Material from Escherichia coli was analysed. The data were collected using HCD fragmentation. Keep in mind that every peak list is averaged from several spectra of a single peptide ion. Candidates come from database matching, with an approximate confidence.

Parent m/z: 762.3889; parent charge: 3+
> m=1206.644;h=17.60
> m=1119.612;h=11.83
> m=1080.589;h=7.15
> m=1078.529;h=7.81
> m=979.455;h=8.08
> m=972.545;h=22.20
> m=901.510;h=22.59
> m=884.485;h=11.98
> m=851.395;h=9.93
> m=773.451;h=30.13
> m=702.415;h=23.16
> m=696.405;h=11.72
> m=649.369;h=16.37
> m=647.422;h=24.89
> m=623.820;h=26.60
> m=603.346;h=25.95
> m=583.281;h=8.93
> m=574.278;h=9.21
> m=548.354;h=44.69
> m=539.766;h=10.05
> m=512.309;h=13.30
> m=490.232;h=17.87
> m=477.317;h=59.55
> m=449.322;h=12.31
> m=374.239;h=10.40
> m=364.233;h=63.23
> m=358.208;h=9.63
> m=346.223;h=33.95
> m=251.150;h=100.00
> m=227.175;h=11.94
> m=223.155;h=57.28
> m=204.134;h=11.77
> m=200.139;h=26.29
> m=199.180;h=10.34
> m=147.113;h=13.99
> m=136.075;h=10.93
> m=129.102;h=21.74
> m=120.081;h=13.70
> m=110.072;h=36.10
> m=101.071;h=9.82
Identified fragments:
147.113	y1
204.134	y2
374.239	y4
603.346	y6
702.415	y7
773.451	y8
901.510	y9
972.545	y10
1119.612	y11
1206.644	y12
129.102	y1-H2O
884.485	y9-NH3
101.071	Q immonium
110.072	H immonium
120.081	F immonium
Peptide call: N[+0.9840]LKDHNEQVSFAQAVTQGLGK
Estimated probability: 0.50
Next best: NLKDHN[+0.9840]EQVSFAQAVTQGLGK - 0.45
Same sequence; the site is what is uncertain.
Source protein: Threonine synthase (thrC, P00934); Species: Escherichia coli